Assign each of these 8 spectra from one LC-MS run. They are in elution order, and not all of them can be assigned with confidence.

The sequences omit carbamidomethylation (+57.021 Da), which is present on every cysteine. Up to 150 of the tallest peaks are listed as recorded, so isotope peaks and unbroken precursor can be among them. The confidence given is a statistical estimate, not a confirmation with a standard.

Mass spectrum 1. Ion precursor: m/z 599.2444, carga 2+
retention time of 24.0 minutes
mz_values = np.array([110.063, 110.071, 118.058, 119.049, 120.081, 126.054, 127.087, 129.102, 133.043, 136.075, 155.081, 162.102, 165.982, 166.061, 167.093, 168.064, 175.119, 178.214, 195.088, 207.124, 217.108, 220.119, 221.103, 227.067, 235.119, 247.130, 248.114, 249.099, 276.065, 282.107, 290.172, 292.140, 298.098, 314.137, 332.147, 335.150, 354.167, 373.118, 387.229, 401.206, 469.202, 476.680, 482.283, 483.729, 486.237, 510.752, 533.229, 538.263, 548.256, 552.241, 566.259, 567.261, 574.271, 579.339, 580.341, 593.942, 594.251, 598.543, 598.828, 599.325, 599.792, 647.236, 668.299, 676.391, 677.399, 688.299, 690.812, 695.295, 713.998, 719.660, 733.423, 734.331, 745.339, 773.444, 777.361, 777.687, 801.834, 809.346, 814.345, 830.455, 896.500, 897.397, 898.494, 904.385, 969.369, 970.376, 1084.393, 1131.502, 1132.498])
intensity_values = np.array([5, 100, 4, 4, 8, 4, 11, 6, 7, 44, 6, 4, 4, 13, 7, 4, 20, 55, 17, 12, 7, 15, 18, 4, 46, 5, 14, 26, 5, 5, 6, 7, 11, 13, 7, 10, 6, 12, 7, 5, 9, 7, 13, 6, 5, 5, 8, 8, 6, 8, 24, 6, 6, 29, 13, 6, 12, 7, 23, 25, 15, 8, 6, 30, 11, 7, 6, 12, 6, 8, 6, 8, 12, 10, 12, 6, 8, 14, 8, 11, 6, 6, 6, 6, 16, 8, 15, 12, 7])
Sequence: IDCNTCVCR [strong]
Molecular formula: C44H76N16O17S3; Calculated mass: 1196.4736 Da
Assignments: y1 = 175.119, y2 = 335.150, y4 = 594.251, y5 = 695.295, y6 = 809.346, y7 = 969.369, y8 = 1084.393, immonium C(cam) = 133.043, y7 isotope = 970.376

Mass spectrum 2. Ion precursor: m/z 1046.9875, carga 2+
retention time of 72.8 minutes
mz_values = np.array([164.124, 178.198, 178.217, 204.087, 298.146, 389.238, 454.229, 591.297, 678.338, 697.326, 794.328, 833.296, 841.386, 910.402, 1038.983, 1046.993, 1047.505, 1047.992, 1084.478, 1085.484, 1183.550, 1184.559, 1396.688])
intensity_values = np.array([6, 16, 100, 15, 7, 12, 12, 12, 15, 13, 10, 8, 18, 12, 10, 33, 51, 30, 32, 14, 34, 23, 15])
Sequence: (pyro)-QVKDNENVVNEYSSDLEK [strong]
Molecular formula: C88H137N23O36; Calculated mass: 2091.9597 Da
Assignments: y3 = 389.238, y5 = 591.297, y6 = 678.338, y7 = 841.386, y9 = 1084.478, y10 = 1183.550, b4 = 454.229, b6 = 697.326, b7-NH3 = 794.328, parent²⁺ = 1046.993, y9 isotope = 1085.484, y10 isotope = 1184.559

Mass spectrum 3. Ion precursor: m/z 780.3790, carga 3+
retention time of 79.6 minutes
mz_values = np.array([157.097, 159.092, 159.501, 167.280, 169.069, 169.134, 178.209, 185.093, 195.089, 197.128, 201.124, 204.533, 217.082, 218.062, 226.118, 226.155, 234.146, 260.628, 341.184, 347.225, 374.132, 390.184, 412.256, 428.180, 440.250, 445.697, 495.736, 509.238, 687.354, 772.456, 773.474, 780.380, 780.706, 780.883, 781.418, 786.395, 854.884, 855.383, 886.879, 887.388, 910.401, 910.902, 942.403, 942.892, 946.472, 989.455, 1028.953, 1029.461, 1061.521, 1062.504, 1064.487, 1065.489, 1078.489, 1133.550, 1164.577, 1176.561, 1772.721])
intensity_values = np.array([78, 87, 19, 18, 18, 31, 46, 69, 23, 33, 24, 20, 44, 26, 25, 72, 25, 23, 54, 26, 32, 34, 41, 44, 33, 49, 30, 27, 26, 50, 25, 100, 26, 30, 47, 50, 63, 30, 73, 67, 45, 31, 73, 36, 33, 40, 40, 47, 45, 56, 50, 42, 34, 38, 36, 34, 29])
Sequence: DPAGHFHQVWYDNPQSISLK [moderate]
Assignments: y3 = 347.225, y7 = 772.456, y10 = 1164.577, b8²⁺ = 445.697, b9 = 989.455, a2 = 185.093, parent³⁺ = 780.380, immonium W = 159.092

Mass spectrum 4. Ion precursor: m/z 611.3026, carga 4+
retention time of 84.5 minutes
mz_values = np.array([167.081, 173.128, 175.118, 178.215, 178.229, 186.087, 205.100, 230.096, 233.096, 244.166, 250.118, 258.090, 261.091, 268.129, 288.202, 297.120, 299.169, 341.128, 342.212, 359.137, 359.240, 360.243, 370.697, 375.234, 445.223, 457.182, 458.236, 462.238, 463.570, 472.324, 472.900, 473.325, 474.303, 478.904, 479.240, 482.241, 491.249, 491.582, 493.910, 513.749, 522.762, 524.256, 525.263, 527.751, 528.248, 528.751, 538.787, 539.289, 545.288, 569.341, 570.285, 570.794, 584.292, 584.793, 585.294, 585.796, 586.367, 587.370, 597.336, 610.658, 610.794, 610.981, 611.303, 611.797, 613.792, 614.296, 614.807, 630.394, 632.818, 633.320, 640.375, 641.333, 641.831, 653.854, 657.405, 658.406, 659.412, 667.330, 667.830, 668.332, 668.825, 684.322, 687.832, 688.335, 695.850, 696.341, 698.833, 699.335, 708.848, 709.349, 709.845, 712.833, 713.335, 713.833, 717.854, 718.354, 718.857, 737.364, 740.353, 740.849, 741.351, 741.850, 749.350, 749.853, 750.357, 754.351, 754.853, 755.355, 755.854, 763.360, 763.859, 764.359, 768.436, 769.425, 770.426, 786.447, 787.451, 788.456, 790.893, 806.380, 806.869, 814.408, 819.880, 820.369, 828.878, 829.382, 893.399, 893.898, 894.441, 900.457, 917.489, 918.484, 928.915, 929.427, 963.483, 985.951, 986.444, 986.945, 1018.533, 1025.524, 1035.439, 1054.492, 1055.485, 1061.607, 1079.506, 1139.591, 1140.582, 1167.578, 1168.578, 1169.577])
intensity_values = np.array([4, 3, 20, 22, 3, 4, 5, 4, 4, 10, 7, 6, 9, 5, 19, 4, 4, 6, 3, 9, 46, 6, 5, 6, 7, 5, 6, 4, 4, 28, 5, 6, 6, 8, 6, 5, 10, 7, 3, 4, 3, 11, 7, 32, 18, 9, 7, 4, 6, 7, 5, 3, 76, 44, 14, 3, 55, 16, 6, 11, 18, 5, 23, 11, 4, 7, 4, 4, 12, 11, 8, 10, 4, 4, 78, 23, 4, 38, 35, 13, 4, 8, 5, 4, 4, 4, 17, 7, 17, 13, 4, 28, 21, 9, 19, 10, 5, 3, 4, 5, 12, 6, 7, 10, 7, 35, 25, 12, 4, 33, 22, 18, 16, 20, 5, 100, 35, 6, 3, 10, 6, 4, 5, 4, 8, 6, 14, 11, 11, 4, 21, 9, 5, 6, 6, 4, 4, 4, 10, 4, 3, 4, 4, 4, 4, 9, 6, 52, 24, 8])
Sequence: MSTHARPICLPCTMEANLALR [very strong]
Molecular formula: C101H172N32O30S4; Calculated mass: 2441.1800 Da
Assignments: y1 = 175.118, y2 = 288.202, y3 = 359.240, y4 = 472.324, y5 = 586.367, y6 = 657.405, y7 = 786.447, y8 = 917.489, y9 = 1018.533, b4 = 457.182, b6 = 684.322, b9 = 1054.492, b9²⁺ = 527.751, b10 = 1167.578, b10²⁺ = 584.292, b11²⁺ = 632.818, b12²⁺ = 712.833, b13²⁺ = 763.360, b14²⁺ = 828.878, b15²⁺ = 893.399, b16²⁺ = 928.915, y3-NH3 = 342.212, y5-NH3 = 569.341, y6-NH3 = 640.375, y7-H2O = 768.436, y7-NH3 = 769.425, y8-NH3 = 900.457, b13-H2O²⁺ = 754.351, b14-H2O²⁺ = 819.880, b14-NH3²⁺ = 820.369, parent⁴⁺ = 611.303, int AN = 186.087, int TM-CO = 205.100, int PC-CO = 230.096, int TM = 233.096, int PC = 258.090, int ME = 261.091, int ANL = 299.169, int PCT-H2O = 341.128, int PCT = 359.137, y3 isotope = 360.243, y4 isotope = 473.325, b9²⁺ isotope = 528.248, b9²⁺ 2nd isotope = 528.751, b10²⁺ isotope = 584.793, b10²⁺ 2nd isotope = 585.294, b10²⁺ 3rd isotope = 585.796, y5 isotope = 587.370, b11²⁺ isotope = 633.320, y6 isotope = 658.406, y6 2nd isotope = 659.412, b12²⁺ isotope = 713.335, b12²⁺ 2nd isotope = 713.833, b13-H2O²⁺ isotope = 754.853, b13-H2O²⁺ 2nd isotope = 755.355, b13-H2O²⁺ 3rd isotope = 755.854, b13²⁺ isotope = 763.859, b13²⁺ 2nd isotope = 764.359, y7-NH3 isotope = 770.426, y7 isotope = 787.451, y7 2nd isotope = 788.456, b14²⁺ isotope = 829.382, b15²⁺ isotope = 893.898, y8 isotope = 918.484, b10 isotope = 1168.578, b10 2nd isotope = 1169.577

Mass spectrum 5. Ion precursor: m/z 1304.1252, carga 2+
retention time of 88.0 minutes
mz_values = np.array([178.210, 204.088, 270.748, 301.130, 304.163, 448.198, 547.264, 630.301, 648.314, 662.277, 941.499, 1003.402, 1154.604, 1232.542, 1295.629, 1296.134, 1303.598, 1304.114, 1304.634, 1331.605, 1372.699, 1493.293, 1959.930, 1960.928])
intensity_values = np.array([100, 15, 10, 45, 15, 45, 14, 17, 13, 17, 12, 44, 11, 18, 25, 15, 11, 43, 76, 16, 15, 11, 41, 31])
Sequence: YHFVTPLTSMVVTKPEDNEDER [strong]
Molecular formula: C114H175N29O39S; Calculated mass: 2606.2323 Da
Assignments: y2 = 304.163, y5 = 662.277, y8 = 1003.402, y10 = 1232.542, y11 = 1331.605, y17 = 1959.930, b2 = 301.130, b3 = 448.198, b4 = 547.264, b5 = 648.314, b5-H2O = 630.301, b8-H2O = 941.499, parent-NH3²⁺ = 1295.629, parent-NH3²⁺ isotope = 1296.134, y17 isotope = 1960.928

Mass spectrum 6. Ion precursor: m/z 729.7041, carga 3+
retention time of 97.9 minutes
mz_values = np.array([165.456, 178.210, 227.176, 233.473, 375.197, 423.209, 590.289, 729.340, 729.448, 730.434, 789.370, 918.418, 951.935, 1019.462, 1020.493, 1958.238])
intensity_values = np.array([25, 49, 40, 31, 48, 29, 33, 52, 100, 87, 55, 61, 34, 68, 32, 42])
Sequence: ILLQGTPVAQM(ox)TEDAIDAER [strong]
Molecular formula: C92H155N25O34S; Calculated mass: 2186.0889 Da
Assignments: y3 = 375.197, y7 = 789.370, y8 = 918.418, y9 = 1019.462, b2 = 227.176

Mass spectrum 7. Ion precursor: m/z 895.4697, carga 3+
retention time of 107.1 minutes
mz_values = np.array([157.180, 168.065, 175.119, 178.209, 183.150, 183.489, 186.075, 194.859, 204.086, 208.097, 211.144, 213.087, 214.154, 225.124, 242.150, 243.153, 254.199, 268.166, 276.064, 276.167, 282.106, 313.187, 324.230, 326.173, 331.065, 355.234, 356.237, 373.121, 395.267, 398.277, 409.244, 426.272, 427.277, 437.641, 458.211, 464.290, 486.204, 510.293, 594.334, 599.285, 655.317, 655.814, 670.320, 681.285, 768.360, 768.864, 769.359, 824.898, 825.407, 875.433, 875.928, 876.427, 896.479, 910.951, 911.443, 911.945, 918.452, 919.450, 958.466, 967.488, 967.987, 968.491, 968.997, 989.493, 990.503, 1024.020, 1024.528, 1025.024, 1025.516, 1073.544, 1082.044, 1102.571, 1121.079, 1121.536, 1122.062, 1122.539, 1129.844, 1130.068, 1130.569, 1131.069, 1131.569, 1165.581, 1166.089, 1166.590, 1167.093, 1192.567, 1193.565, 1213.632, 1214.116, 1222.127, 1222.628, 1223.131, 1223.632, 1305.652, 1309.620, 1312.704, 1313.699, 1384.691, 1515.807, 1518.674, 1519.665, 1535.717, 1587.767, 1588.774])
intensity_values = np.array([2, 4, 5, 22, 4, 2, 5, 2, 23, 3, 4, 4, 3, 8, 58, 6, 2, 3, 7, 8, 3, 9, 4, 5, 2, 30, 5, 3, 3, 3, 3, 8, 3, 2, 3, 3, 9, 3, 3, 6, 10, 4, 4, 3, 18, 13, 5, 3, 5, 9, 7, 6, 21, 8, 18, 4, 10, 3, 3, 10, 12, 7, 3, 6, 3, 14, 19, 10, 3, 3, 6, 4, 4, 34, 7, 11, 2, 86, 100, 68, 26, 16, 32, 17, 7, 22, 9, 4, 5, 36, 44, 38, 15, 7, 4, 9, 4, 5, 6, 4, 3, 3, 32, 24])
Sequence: IQLAPDILATLPEPASPGHQSCGRR [strong]
Molecular formula: C115H190N36O36S; Calculated mass: 2683.3864 Da
Assignments: y1 = 175.119, y12 = 1309.620, y12²⁺ = 655.317, y14 = 1535.717, y14²⁺ = 768.360, y15²⁺ = 824.898, y16²⁺ = 875.433, y17²⁺ = 910.951, y18²⁺ = 967.488, y19²⁺ = 1024.020, y21²⁺ = 1130.068, y22²⁺ = 1165.581, y23²⁺ = 1222.127, b2 = 242.150, b3 = 355.234, b4 = 426.272, y14-NH3 = 1518.674, y21-H2O²⁺ = 1121.079, y23-NH3²⁺ = 1213.632, b2-NH3 = 225.124, b4-NH3 = 409.244, a2 = 214.154, a4 = 398.277, int LP-CO = 183.150, int LP = 211.144, int PD = 213.087, int QLA = 313.187, int PDI = 326.173, int PDILA = 510.293, b2 isotope = 243.153, b3 isotope = 356.237, b4 isotope = 427.277, y12²⁺ isotope = 655.814, y14²⁺ isotope = 768.864, y14²⁺ 2nd isotope = 769.359, y15²⁺ isotope = 825.407, y16²⁺ isotope = 875.928, y16²⁺ 2nd isotope = 876.427, y18²⁺ isotope = 967.987, y18²⁺ 2nd isotope = 968.491, y18²⁺ 3rd isotope = 968.997, y19²⁺ isotope = 1024.528, y19²⁺ 2nd isotope = 1025.024, y21²⁺ isotope = 1130.569, y21²⁺ 2nd isotope = 1131.069, y21²⁺ 3rd isotope = 1131.569, y22²⁺ isotope = 1166.089, y22²⁺ 2nd isotope = 1166.590, y22²⁺ 3rd isotope = 1167.093, y23²⁺ isotope = 1222.628, y23²⁺ 2nd isotope = 1223.131, y23²⁺ 3rd isotope = 1223.632, y14-NH3 isotope = 1519.665

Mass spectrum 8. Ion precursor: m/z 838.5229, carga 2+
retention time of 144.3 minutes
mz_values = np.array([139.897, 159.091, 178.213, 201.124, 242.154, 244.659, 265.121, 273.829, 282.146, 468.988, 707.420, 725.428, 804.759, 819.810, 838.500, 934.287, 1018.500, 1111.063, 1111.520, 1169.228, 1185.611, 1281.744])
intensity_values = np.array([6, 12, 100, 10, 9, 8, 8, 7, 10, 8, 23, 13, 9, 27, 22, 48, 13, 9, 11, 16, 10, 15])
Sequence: not identified

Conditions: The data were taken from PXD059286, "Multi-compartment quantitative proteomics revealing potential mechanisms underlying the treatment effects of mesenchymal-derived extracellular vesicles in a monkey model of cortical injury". The sample was obtained from Macaca mulatta. The peptides come from proteins digested with trypsin. Acquisition: HCD on Orbitrap Fusion Lumos.